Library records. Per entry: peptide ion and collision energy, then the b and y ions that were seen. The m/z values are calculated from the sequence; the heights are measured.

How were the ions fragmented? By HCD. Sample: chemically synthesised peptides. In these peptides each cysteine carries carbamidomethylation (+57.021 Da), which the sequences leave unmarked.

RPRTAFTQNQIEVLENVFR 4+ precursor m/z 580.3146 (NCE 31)
171.11 3 b4+++
175.12 8 y1
322.19 9 y2
358.19 16 b9+++
365.21 6 b6++
389.22 3 y6++
400.88 14 b10+++
415.74 10 b7++
421.26 4 y3
438.57 4 b11+++
479.76 31 b8++
481.59 2 b12+++
514.61 1 b13+++
535.30 26 y4
536.79 36 b9++
600.82 100 b10++
657.36 29 b11++
664.34 51 y5
666.36 5 b17+++
721.88 90 b12++
771.41 32 b13++
777.43 40 y6
827.95 7 b14++
876.49 30 y7
892.48 2 b15++
949.50 3 b16++
1005.54 39 y8
1118.62 6 y9

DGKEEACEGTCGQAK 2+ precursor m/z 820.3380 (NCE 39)
147.11 46 y1
218.15 96 y2
301.15 30 b3
403.23 58 y4
430.19 100 b4
559.24 30 b5
563.26 94 y5
721.33 82 y7
850.37 45 y8
1010.40 50 y9
1081.44 46 y10
1210.48 34 y11
1339.53 33 y12

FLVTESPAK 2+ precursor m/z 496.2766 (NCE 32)
147.11 4 y1
218.15 2 y2
261.16 47 b2
315.20 34 y3
316.67 1 y6++
360.23 2 b3
366.20 1 y7++
402.23 21 y4
422.74 1 y8++
461.28 1 b4
531.28 10 y5
632.33 53 y6
731.39 100 y7
844.48 10 y8

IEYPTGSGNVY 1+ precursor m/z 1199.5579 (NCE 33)
182.08 2 y1
243.13 37 b2
281.15 3 y2
406.20 14 b3
503.25 3 b4
596.27 30 y6
604.30 3 b5
661.32 7 b6
697.32 5 y7
748.35 25 b7
794.37 100 y8
805.37 5 b8
919.42 8 b9
957.43 39 y9
1018.48 9 b10

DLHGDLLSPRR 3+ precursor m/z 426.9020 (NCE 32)
175.12 15 y1
214.64 3 y3++
229.12 2 b2
258.16 4 y4++
314.70 3 y5++
331.22 1 y2
366.18 7 b3
371.24 52 y6++
423.20 9 b4
428.27 6 y3
428.75 8 y7++
457.26 100 y8++
515.30 8 y4
525.79 43 y9++
538.23 5 b5
628.39 3 y5
651.31 5 b6
741.47 2 y6
856.50 1 y7
913.52 2 y8

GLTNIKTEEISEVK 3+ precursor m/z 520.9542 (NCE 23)
147.11 2 y1
171.11 19 b2
231.63 1 y4++
246.18 7 y2
272.16 6 b3
288.17 2 y5++
314.19 1 b6++
352.69 1 y6++
364.72 1 b7++
375.22 1 y3
386.20 1 b4
417.22 1 y7++
429.24 1 b8++
462.26 11 y4
467.74 2 y8++
493.76 1 b9++
499.29 2 b5
531.79 9 y9++
550.30 1 b10++
575.34 6 y5
588.33 10 y10++
593.82 1 b11++
645.35 24 y11++
658.34 1 b12++
695.87 100 y12++
704.38 5 y6
728.43 1 b7
833.43 1 y7
857.47 1 b8
934.47 2 y8
986.52 2 b9
1062.57 1 y9

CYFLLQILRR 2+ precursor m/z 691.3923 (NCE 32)
175.12 100 y1
324.10 64 b2
471.17 68 b3
529.85 14 y8++
584.25 14 b4
911.61 14 y7
1207.67 16 b9